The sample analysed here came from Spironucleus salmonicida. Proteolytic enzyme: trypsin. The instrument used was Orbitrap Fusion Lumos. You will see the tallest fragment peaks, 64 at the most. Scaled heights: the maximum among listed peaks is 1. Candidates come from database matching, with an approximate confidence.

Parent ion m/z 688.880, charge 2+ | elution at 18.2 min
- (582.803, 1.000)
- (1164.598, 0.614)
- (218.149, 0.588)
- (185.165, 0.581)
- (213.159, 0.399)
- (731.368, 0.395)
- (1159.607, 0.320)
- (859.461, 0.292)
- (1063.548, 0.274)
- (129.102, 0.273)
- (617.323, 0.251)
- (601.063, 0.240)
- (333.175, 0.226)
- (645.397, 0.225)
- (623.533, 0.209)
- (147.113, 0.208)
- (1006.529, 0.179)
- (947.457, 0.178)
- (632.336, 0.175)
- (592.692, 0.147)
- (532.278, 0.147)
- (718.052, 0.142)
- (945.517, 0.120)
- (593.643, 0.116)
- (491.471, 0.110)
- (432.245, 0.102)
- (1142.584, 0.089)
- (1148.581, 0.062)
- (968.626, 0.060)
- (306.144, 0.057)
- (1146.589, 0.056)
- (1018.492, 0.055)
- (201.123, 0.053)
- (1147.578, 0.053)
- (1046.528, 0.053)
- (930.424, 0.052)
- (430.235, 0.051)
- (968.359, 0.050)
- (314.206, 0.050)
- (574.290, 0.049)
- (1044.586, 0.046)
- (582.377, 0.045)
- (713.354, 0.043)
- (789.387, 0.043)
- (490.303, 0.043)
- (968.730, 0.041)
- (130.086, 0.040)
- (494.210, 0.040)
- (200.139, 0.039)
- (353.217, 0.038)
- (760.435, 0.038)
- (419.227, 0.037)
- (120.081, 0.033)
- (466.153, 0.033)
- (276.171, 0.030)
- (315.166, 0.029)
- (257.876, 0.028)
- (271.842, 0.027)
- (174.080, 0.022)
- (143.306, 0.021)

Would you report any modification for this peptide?
No, there is none to report.

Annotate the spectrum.
120.081 -> immonium F; 129.102 -> y1-H2O; 130.086 -> y1-NH3; 147.113 -> y1; 185.165 -> a2; 200.139 -> y2-H2O; 201.123 -> y2-NH3; 213.159 -> b2; 218.149 -> y2; 276.171 -> int(FK); 306.144 -> int(TGF); 314.206 -> b3; 315.166 -> y3-H2O; 333.175 -> y3; 353.217 -> b4-H2O; 430.235 -> y8^2; 432.245 -> y4; 532.278 -> y10^2; 574.290 -> y11-NH3^2; 582.803 -> y11^2; 617.323 -> y6; 632.336 -> y12^2; 713.354 -> y7-H2O; 731.368 -> y7; 760.435 -> b7; 859.461 -> y8; 945.517 -> b9; 1006.529 -> y9; 1044.586 -> b10; 1046.528 -> y10-NH3; 1063.548 -> y10; 1142.584 -> b11-NH3; 1146.589 -> y11-H2O; 1147.578 -> y11-NH3; 1148.581 -> y11-NH3 13C; 1159.607 -> b11; 1164.598 -> y11

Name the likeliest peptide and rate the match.
* LVTGFKNGQVDAK (secure)

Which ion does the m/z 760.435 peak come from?
m/z: 760.435 | Ion: b7 | Description: the first 7 residues (LVTGFKN), charge 1+

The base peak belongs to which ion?
You are looking at y11^2 at m/z 582.803, which corresponds to the last 11 residues (TGFKNGQVDAK), charge 2+.

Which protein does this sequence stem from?
Ribosomal protein L5 (SS50377_19211, V6LLC9), residues 178 to 190.